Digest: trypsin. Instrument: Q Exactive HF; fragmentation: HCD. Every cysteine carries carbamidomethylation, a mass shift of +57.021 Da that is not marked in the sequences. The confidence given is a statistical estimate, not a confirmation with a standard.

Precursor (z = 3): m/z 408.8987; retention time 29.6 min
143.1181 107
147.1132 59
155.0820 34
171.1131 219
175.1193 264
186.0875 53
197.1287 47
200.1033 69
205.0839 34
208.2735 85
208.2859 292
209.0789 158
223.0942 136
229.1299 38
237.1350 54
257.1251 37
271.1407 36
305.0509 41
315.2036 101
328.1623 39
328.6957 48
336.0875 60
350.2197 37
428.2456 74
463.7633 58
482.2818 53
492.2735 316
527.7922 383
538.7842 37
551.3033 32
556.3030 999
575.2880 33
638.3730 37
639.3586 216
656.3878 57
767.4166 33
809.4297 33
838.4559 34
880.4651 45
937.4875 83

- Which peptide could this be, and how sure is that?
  {"LGAGAAQPLRDR": 0.99}

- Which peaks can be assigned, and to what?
  143.12 a2, 171.11 b2, 175.12 y1, 186.09 internal GAG, 200.10 internal AQ, 257.13 internal GAGA, 271.14 internal AAQ, 328.16 internal GAAQ, 328.70 y5^2, 428.25 y7^2, 463.76 y8^2, 492.27 y9^2, 527.79 y10^2, 556.30 y11^2, 638.37 y5-18, 639.36 y5-17, 656.39 y5, 767.42 y6-17, 838.46 y7-17

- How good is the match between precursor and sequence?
  The error is +0.7 ppm relative to the theoretical m/z of 408.8984.

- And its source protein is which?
  Apolipoprotein E (Apoe, P08226), residues 205 to 216.